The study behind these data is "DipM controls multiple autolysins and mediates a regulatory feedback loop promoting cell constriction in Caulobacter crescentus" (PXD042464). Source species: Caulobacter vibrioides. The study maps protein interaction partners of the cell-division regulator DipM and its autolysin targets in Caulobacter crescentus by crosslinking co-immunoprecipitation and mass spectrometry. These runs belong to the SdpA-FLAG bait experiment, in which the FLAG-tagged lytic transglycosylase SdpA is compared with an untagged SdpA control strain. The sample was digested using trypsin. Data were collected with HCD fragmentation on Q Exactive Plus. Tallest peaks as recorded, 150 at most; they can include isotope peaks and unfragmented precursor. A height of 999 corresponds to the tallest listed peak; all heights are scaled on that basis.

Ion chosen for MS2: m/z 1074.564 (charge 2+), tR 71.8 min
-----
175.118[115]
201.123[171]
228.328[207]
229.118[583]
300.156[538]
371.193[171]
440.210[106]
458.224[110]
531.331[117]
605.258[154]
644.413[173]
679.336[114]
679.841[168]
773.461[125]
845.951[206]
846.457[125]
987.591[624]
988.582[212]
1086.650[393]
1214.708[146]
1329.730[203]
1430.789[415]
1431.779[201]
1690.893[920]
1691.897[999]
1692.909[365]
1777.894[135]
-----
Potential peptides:
- DLAASPYTDQVTLELATALR, probability 99%
Chemical formula: C94H154N24O33
Calculated mass: 2147.1110 Da
Share of listed intensity explained: 87%
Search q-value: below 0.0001
Source protein: Alkaline phosphatase (CCNA_02545, A0A0H3CCE1)
Protein positions: 261-280
Protein's organism: Caulobacter vibrioides
Neutral mass: 2147.113 Da
Order taken from the database: D1-L2, P6-Y7, T12-L13, A16-L19
Peak assignments:
175.12 → y1
201.12 → a2
229.12 → b2
300.16 → b3
371.19 → b4
440.21 → b5-H2O
458.22 → b5
531.33 → y5
605.26 → internal-PYTDQ
644.41 → y6
773.46 → y7
845.95 → y15²⁺
846.46 → y15²⁺ iso1
987.59 → y9
1086.65 → y10
1214.71 → y11
1329.73 → y12
1430.79 → y13
1690.89 → y15
1691.90 → y15 iso1
1692.91 → y15 iso2